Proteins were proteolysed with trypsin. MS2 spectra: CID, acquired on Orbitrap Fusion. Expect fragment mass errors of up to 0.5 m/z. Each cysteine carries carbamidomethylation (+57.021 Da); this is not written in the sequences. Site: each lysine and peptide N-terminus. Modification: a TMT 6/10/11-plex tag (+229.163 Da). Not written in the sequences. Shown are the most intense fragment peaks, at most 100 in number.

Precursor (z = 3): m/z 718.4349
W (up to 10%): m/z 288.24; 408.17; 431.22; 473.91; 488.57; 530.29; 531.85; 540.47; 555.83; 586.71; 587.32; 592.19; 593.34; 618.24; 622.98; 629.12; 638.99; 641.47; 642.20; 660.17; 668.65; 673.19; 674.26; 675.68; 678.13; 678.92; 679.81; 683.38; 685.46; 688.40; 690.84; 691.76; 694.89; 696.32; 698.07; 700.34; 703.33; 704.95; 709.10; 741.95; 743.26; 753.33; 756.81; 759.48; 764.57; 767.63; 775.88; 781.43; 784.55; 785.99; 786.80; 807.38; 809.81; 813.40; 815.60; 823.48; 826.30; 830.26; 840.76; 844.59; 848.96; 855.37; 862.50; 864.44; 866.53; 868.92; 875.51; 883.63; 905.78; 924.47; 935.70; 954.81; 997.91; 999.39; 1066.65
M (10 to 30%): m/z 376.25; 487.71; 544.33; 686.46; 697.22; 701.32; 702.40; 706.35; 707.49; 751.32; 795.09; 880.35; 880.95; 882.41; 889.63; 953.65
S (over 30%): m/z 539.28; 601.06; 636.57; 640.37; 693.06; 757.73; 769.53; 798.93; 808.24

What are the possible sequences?
IHPFHILIALETYK
Probability: 99%

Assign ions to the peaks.
376.25 (y1+) | 539.28 (y2+) | 640.37 (y3+) | 769.53 (y4+) | 882.41 (y5+) | 953.65 (y6+) | 1066.65 (y7+) | 487.71 (b6++) | 544.33 (b7++) | 601.06 (b8++) | 636.57 (b9++) | 693.06 (b10++) | 757.73 (b11++) | 808.24 (b12++) | 889.63 (b13++) | 751.32 (y4-H2O+) | 798.93 (b12-H2O++) | 880.35 (b13-H2O++) | 706.35 (b4-H2O+ or y10-H2O++) | 540.47 (y2+ iso1) | 641.47 (y3+ iso1) | 954.81 (y6+ iso1)

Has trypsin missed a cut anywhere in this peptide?
None present.

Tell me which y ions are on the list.
y1, y2, y3, y4, y5, y6 and y7.

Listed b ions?
b6, b7, b8, b9, b10, b11, b12 and b13.